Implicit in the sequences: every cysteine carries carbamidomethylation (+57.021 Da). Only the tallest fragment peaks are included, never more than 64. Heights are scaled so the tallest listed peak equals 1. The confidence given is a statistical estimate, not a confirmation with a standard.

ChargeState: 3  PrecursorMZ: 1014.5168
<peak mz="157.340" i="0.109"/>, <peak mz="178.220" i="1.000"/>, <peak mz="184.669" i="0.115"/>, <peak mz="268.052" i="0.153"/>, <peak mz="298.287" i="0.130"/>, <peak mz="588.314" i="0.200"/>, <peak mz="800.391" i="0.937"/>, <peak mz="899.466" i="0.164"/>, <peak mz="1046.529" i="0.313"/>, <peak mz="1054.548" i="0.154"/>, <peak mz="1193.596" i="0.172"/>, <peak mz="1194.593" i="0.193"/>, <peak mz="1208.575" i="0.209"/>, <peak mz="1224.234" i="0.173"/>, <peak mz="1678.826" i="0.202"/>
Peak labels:
588.314 → y5
800.391 → y7 +PD
899.466 → y8 +V
1046.529 → y9 +F
1193.596 → y10 +F
1194.593 → y10 13C
First choice: LSQYLDSSQVK(+114.04)PLFQFFVPDALNDR (0.90)
Backbone bonds with an ion: 5 of 24; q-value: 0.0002; Protein match: Stalled ribosome sensor GCN1 (GCN1, Q92616); Protein's organism: Homo sapiens; Residues the ladder does not order: L1-Q15, P19-D20, A21-R25

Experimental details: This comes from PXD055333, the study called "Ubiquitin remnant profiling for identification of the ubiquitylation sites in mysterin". The sample under study is from Homo sapiens. Sample conditions: strain: HEK293T; material: cells; genotype: mysterin RING finger and RZ finger mutant (H4014N/H4509A) overexpression; extract: K-ε-GG ubiquitin remnant peptide enrichment. The digest was prepared with trypsin. Spectra were acquired by HCD fragmentation; the instrument was Orbitrap Fusion Lumos.